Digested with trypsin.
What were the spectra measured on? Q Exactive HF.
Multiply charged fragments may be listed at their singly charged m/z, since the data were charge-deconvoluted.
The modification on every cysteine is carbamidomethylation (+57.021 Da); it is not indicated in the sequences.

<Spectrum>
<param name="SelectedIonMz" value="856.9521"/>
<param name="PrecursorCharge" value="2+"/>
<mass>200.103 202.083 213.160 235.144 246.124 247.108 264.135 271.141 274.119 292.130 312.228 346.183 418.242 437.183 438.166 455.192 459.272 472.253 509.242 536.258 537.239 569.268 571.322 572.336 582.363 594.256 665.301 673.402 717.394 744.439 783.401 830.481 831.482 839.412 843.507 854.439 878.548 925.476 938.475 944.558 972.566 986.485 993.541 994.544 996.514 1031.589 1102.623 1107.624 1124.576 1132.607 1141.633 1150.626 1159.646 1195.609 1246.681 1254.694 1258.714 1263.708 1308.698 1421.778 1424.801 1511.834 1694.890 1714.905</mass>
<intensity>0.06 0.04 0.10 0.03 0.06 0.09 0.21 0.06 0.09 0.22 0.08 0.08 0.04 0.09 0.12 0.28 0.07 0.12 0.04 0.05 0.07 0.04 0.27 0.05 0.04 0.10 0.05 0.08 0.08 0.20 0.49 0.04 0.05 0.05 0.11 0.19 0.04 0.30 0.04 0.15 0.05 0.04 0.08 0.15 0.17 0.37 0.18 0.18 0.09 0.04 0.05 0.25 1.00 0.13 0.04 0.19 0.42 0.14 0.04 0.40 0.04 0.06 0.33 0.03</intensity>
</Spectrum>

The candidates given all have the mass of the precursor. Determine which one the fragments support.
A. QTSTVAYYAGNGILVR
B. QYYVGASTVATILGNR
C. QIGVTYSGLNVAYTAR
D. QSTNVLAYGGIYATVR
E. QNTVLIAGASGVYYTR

The answer is B.

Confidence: 99%
Identified fragments: y12 (1159.646); y13 (1258.714); y14 (1421.778); y10 (1031.589); b3 (455.192); y12-H2O++ (571.322); b2 (292.130); a2 (264.135); y7 (744.439); y11 (1102.623); y9 (944.558); b3-NH3 (438.166); y8 (843.507); b5-NH3 (594.256); b3-H2O (437.183); b2-H2O (274.119); y6 (673.402); y3 (346.183); y4 (459.272); b4-NH3 (537.239); b6-NH3 (665.301); y12-H2O (1141.633)